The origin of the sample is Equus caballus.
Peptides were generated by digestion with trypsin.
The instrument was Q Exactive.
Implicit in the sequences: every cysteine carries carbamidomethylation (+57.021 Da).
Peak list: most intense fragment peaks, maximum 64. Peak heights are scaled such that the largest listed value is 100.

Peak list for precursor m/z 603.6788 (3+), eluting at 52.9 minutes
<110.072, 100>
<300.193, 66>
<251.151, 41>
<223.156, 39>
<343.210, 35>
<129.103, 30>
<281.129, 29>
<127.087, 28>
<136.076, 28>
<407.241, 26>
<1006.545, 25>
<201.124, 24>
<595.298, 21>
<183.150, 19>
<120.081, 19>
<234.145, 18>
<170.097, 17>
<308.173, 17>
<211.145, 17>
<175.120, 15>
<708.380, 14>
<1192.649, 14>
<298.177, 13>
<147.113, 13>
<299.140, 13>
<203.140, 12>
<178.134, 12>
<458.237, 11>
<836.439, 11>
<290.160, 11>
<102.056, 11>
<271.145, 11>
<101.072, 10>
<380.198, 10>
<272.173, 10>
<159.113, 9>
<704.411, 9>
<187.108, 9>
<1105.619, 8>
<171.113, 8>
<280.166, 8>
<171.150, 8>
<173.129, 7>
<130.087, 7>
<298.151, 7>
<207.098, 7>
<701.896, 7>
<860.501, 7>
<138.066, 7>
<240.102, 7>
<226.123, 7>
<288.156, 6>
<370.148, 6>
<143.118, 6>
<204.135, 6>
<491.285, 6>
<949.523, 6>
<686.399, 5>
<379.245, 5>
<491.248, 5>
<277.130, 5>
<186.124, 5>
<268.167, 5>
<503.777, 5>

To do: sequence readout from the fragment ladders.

The uncharged mass of the precursor at m/z 603.6788 (3+) is 1808.015 Da.

From a start of water plus a proton (19.018), the y ions read from the C-terminal end:
y1 175.120: +156.102 = R
y2 272.173: +97.053 = P
y3 343.210: +71.037 = A
y4 458.237: +115.027 = D
y5 595.298: +137.061 = H
y6 708.380: +113.082 = L/I
y7 836.439: +128.059 = Q
y8 949.523: +113.084 = L/I
y9 1006.545: +57.022 = G
y10 1105.619: +99.074 = V
y11 1192.649: +87.030 = S
Intact peptide (MH+) less the final y ion: 616.37 = a stretch of undetermined residues

Here is the b series, read from the N-terminus and starting from a proton (1.007):
b2 251.151: +250.144 = perhaps H + L/I (order unknown)
b3 308.173: +57.022 = G
b4 407.241: +99.068 = V
b? 704.411: +297.170 = a stretch of undetermined residues
b? 860.501: +156.090 = perhaps R, or G + V (order unknown)

Between the cleavages of b 407.241 and y 1192.649, by the precursor mass: 210.14 = perhaps L/I + P (order unknown)

What the steps support is [250.144]GV[210.14]SVGLQLHDAPR; they leave the rest open. I and L are not distinguished.

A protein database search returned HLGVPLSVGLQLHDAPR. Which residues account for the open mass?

- HL: calculated 250.143, observed 250.144
- PL: calculated 210.137, observed 210.14
The whole peptide comes to 1808.006 Da, against 1808.015 measured.

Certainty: 99%
Labelled peaks:
  101.072 immonium Q
  110.072 immonium H
  143.118 internal LG-CO
  159.113 internal SV-CO
  171.113 internal LG
  173.129 internal LS-CO
  175.120 y1
  183.150 internal PL-CO
  187.108 internal SV
  201.124 internal LS
  211.145 internal PL
  223.156 a2
  251.151 b2
  272.173 y2
  280.166 internal PLS-H2O
  290.160 b3-H2O
  298.151 y5++
  298.177 internal PLS
  300.193 internal LSV
  308.173 b3
  343.210 y3
  379.245 a4
  407.241 b4
  458.237 y4
  503.777 y9++
  595.298 y5
  686.399 b7-H2O
  701.896 y13++
  704.411 b7
  708.380 y6
  836.439 y7
  860.501 b9
  949.523 y8
  1006.545 y9
  1105.619 y10
  1192.649 y11